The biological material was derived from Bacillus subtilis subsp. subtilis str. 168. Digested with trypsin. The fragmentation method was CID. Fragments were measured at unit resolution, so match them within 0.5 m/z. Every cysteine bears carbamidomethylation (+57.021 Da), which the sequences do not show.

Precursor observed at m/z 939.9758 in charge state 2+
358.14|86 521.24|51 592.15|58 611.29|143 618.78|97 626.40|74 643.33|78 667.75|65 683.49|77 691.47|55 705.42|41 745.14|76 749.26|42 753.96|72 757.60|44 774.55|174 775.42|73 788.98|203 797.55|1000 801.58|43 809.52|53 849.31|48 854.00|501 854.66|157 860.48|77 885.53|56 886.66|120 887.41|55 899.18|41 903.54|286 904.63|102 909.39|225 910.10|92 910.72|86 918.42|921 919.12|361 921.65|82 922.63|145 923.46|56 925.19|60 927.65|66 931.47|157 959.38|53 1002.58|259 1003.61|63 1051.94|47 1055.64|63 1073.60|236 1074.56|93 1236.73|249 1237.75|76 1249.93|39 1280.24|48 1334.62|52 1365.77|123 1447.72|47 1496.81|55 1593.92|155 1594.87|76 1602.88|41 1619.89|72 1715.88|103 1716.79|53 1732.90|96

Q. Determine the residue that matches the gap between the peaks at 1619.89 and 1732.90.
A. A difference of 113.01 is observed; it matches leucine or isoleucine (L/I), residue mass 113.08.

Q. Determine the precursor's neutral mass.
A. Using (m/z − 1.00728) × 2, the mass is 1877.937 Da.

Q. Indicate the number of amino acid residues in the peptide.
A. Number of residues: 15.

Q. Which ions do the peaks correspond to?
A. 774.55 y6, 903.54 y7 +E, 1002.58 y8 +V, 1073.60 y9 +A, 1236.73 y10 +Y, 1365.77 y11 +E, 683.49 y11^2, 1496.81 y12 +M, 1593.92 y13 +P, 797.55 y13^2, 854.00 y14^2 +L, 643.33 b5, 753.96 b12^2, 1619.89 b13 +L, 1732.90 b14 +I, 626.40 y5-NH3, 757.60 y6-NH3, 885.53 y7-H2O, 1055.64 y9-H2O, 1602.88 b13-NH3, 1715.88 b14-NH3, 775.42 y6+i, 904.63 y7+i, 1003.61 y8+i, 1074.56 y9+i, 1237.75 y10+i, 1594.87 y13+i, 1716.79 b14-NH3+i

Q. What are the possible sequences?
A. (carb)-ELPMEYAVEMNRLIK, 90%

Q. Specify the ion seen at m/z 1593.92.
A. The ion y13 gives the peak at m/z 1593.92; it corresponds to the last 13 residues (PMEYAVEMNRLIK), charge 1+.